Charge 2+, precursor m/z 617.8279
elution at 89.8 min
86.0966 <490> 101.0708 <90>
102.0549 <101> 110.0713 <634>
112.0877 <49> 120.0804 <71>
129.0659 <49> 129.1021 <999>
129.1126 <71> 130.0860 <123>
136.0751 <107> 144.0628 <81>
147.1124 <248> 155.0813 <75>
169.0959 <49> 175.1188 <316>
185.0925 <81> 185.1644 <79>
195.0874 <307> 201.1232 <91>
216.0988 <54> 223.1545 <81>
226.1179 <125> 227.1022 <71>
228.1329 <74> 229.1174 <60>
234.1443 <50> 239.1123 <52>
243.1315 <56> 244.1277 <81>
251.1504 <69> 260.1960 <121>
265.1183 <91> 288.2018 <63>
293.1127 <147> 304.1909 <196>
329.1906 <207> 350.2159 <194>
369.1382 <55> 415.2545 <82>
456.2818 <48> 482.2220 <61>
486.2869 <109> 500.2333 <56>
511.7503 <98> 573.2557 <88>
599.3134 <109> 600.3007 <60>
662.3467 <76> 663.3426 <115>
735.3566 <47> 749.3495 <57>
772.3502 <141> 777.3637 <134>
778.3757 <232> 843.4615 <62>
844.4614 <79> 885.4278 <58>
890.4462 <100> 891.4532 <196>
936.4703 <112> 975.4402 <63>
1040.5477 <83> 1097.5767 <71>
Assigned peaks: 147.1124 (y1); 260.1960 (y2); 486.2869 (y4); 1040.5477 (y10); 1097.5767 (y11); 195.0874 (b2); 749.3495 (b8); 975.4402 (b10); 129.1021 (y1-H2O); 130.0860 (y1-NH3); 86.0966 (L/I immonium); 102.0549 (E immonium); 110.0713 (H immonium)
Leading candidate: HGPVSAEAPELK
Confidence in the match: good
Mods: none | Chemical formula: C54H87N15O18 | Error: +4.8 ppm | Explained intensity: 41% | Backbone bonds with an ion: 5 of 11 | Protein's organism: Callithrix jacchus

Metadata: The study's record names Callithrix jacchus and Mus musculus. The sample: health: normal; time: adult; extract: postsynaptic density fraction. Digestion: trypsin. Acquisition details: instrument Q Exactive HF-X, fragmentation HCD.